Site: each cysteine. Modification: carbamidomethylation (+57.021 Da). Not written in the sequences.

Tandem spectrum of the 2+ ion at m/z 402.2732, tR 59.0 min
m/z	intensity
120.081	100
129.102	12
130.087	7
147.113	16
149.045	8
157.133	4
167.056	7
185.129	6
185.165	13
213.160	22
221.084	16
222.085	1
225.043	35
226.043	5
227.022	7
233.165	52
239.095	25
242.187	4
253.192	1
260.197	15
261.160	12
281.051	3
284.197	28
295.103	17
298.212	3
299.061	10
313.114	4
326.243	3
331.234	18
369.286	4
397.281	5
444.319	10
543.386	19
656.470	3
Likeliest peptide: FLVIALK
Posterior probability: 0.99
Other possibilities: n/a
Theoretical neutral mass: 802.5317 Da; Bond coverage: 6 of 6
Explained peaks: 147.113 = y1, 260.197 = y2, 331.234 = y3, 444.319 = y4, 543.386 = y5, 656.470 = y6, 261.160 = b2, 129.102 = y1-H2O, 130.087 = y1-NH3, 242.187 = y2-H2O, 233.165 = a2, 157.133 = internal-IA-CO, 185.129 = internal-IA, 185.165 = internal-LV-CO, 213.160 = internal-LV, 284.197 = internal-VIA, 298.212 = internal-IAL, 326.243 = internal-LVI, 397.281 = internal-LVIA, 120.081 = immonium F

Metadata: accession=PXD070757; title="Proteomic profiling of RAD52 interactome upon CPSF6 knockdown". The origin of the sample is Homo sapiens. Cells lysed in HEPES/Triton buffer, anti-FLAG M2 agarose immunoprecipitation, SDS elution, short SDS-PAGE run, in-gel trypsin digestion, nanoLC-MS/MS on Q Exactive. Conditions of this sample: strain: HEK293T; material: cells; genotype: control shRNA; treatment: RAD52-FLAG bait; extract: anti-FLAG immunoprecipitation. Proteolytic enzyme: trypsin. Precursors were fragmented using HCD; instrument: Q Exactive.